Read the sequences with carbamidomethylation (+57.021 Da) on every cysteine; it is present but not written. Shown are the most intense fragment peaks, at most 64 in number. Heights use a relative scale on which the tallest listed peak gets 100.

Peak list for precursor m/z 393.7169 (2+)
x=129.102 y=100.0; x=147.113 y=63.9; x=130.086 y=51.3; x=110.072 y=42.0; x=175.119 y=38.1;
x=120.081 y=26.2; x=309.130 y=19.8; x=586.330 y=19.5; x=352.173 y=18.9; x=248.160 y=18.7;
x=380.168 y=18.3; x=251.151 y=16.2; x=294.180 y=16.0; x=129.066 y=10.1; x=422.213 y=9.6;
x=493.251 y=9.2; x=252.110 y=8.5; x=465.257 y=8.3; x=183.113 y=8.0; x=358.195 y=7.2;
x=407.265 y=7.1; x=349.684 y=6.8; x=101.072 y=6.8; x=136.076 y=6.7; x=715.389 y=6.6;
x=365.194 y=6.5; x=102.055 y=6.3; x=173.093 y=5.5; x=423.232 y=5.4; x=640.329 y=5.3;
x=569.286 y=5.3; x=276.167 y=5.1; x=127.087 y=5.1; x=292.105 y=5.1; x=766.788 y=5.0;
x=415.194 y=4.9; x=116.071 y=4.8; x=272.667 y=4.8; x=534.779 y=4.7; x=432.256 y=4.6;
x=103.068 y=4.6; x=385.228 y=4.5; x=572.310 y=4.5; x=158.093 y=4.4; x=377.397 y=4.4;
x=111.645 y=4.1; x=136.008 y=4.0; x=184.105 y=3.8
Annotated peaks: {"y1": 147.11, "y2": 294.18, "y3": 407.27, "y4^2+": 272.67, "y6": 715.39, "y6^2+": 358.20, "b2": 129.07, "b4": 380.17, "b5": 493.25, "y1-18": 129.10, "y1-17": 130.09, "y6-17^2+": 349.68, "a2": 101.07, "a4": 352.17, "a5": 465.26, "internal-HL": 251.15, "internal-NH": 252.11, "internal-GNH": 309.13, "internal-NHL": 365.19, "internal-GNHL": 422.21, "immonium H": 110.07, "immonium F": 120.08}
Assignment: AGNHLFK, probability 99%
Calculated monoisotopic mass: 785.4184 Da
Precursor error: +1.0 ppm
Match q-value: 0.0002
Protein: Unconventional myosin-VIIb (MYO7B, Q6PIF6)
Protein positions: 612-618
Species: Homo sapiens

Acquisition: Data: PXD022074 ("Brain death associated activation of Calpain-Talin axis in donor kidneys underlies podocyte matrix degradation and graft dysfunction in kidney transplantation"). Material from Homo sapiens was analysed. Sample details: run type: fraction series; material: kidney cortex biopsy, pooled; fraction: gel slice 05. Enzyme used for proteolysis: trypsin. Analysis was carried out on Q Exactive HF.